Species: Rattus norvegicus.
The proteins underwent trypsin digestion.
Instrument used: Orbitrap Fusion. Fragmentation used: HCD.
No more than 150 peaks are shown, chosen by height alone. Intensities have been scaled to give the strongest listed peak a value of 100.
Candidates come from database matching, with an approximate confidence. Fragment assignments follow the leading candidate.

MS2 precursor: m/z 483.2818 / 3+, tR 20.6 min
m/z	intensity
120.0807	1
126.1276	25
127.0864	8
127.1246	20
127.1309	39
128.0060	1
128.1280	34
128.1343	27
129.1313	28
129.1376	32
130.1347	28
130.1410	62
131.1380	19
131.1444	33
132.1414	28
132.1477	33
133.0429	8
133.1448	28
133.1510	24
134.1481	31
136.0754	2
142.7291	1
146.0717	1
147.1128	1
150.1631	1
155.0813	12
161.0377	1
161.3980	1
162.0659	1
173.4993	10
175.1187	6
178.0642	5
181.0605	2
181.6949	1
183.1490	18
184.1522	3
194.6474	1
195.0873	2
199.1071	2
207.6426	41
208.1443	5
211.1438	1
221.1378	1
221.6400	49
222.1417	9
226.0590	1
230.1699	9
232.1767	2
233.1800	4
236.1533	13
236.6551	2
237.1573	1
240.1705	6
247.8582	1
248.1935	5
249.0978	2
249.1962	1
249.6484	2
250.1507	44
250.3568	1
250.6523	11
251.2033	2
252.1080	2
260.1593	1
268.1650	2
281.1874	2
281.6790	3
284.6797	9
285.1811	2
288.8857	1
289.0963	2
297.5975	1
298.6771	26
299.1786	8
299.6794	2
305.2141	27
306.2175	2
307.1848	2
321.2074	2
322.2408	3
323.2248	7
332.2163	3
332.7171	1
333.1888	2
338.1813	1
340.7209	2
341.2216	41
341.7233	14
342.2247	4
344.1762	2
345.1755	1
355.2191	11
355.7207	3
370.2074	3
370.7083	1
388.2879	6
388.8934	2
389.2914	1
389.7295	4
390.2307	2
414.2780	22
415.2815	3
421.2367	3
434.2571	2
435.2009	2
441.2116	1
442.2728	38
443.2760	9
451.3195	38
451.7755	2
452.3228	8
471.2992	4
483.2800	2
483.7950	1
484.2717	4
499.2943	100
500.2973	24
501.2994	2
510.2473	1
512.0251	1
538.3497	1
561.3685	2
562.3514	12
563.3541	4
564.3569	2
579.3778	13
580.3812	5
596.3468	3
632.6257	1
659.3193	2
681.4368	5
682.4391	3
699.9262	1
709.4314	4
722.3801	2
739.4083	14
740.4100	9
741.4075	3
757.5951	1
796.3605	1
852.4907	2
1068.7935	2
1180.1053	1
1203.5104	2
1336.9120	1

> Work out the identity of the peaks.
m/z 451.32: y1 +K[TMTpro]
m/z 579.38: y2 +Q
m/z 739.41: y3 +C[Carbamidomethyl]
m/z 370.21: y3^2+
m/z 852.49: y4 +I
m/z 442.27: b1 +[TMTpro]-H
m/z 221.64: b1^2+
m/z 499.29: b2 +G
m/z 250.15: b2^2+
m/z 596.35: b3 +P
m/z 298.68: b3^2+
m/z 709.43: b4 +I
m/z 355.22: b4^2+
m/z 561.37: y2-H2O
m/z 562.35: y2-NH3
m/z 281.68: y2-NH3^2+
m/z 722.38: y3-NH3
m/z 414.28: a1
m/z 471.30: a2
m/z 681.44: a4
m/z 483.28: precursor^3+
m/z 127.09: int GP-CO
m/z 155.08: int GP
m/z 183.15: int PI-CO
m/z 211.14: int PI
m/z 268.17: int GPI
m/z 289.10: int C[Carbamidomethyl]Q
m/z 133.04: C(cam) immonium
m/z 305.21: cleaved tag
m/z 126.13: reporter ion
m/z 127.12: reporter ion
m/z 127.13: reporter ion
m/z 128.13: reporter ion
m/z 128.13: reporter ion
m/z 129.13: reporter ion
m/z 129.14: reporter ion
m/z 130.13: reporter ion
m/z 130.14: reporter ion
m/z 131.14: reporter ion
m/z 131.14: reporter ion
m/z 132.14: reporter ion
m/z 132.15: reporter ion
m/z 133.14: reporter ion
m/z 133.15: reporter ion
m/z 134.15: reporter ion
m/z 184.15: int PI-CO 13C
m/z 222.14: b1^2+ 13C
m/z 250.65: b2^2+ 13C
m/z 299.18: b3^2+ 13C
m/z 299.68: b3^2+ 13C2
m/z 306.22: cleaved tag 13C
m/z 355.72: b4^2+ 13C
m/z 370.71: y3^2+ 13C
m/z 415.28: a1 13C
m/z 443.28: b1 13C
m/z 452.32: y1 13C
m/z 500.30: b2 13C
m/z 501.30: b2 13C2
m/z 563.35: y2-NH3 13C
m/z 564.36: y2-NH3 13C2
m/z 580.38: y2 13C
m/z 682.44: a4 13C
m/z 740.41: y3 13C
m/z 741.41: y3 13C2

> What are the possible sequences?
{"[TMTpro]-HGPIC[Carbamidomethyl]QK[TMTpro]": 0.99}

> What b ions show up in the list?
b1, b2, b3 and b4.

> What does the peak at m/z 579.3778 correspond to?
The peak at m/z 579.3778 is the ion y2, which here means the last 2 residues (QK), charge 1+.

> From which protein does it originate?
Zinc finger C2HC domain-containing protein 1A (Zc2hc1a, A0A8I6AU51), residues 96 to 102.

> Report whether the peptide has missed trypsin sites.
There are none.